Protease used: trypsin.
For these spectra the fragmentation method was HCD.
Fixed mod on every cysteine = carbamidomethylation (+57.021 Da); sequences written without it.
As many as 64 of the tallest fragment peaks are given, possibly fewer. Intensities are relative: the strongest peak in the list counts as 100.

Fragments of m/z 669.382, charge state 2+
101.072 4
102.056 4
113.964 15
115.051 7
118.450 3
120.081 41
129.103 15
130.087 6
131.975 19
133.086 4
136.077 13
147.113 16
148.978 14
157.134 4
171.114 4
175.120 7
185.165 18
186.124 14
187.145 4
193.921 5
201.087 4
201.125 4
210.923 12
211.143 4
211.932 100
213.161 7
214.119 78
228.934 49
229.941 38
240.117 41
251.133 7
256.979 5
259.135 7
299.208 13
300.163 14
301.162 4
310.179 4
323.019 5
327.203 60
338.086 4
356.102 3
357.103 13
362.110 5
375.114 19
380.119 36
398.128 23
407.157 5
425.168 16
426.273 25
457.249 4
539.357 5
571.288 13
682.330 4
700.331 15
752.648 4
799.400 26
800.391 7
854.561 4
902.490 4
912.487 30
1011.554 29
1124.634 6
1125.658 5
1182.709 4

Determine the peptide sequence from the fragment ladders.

The 2+ precursor at m/z 669.382 corresponds to a neutral mass of 1336.749 Da.

y-ion ladder, read starting at the C-terminus, from H2O plus a proton (19.018):
y1 147.113: +128.095 = K
y2 310.179: +163.066 = Y
y3 457.249: +147.070 = F
y4 571.288: +114.039 = N
y5 700.331: +129.043 = E
y6 799.400: +99.069 = V
y7 912.487: +113.087 = L/I
y8 1011.554: +99.067 = V
y9 1124.634: +113.080 = L/I
Subtract the last y ion from the whole peptide (MH+): 213.12 = a gap that may be G + R, or N + V (this step gives no order)

b ladder, read from the N-terminal end, beginning with a proton (1.007):
b? 115.051: +114.044 = perhaps N, or G + G
b? 214.119: +99.068 = V
b? 327.203: +113.084 = L/I
b? 426.273: +99.070 = V
b? 539.357: +113.084 = L/I

These steps get as far as <gap 114.044>VLVLVENFYK, leaving the gaps open. L stands for leucine or isoleucine, which have the same mass.

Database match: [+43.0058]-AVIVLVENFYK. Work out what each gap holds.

The gap of 114.044 is [+43.0058]-A, calculated 114.043.
The peptide's calculated mass is 1336.739 Da.

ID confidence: very high
Peaks accounted for:
214.119 → b2
327.203 → b3
120.081 → immonium F
912.487 → y7
1011.554 → y8
799.400 → y6
426.273 → b4
185.165 → int VI-28
147.113 → y1
129.103 → y1-18
700.331 → y5
186.124 → a2
299.208 → a3
571.288 → y4
136.077 → immonium Y
115.051 → b1
213.161 → int VI
130.087 → y1-17
1124.634 → y9
539.357 → b5
310.179 → y2
102.056 → immonium E
457.249 → y3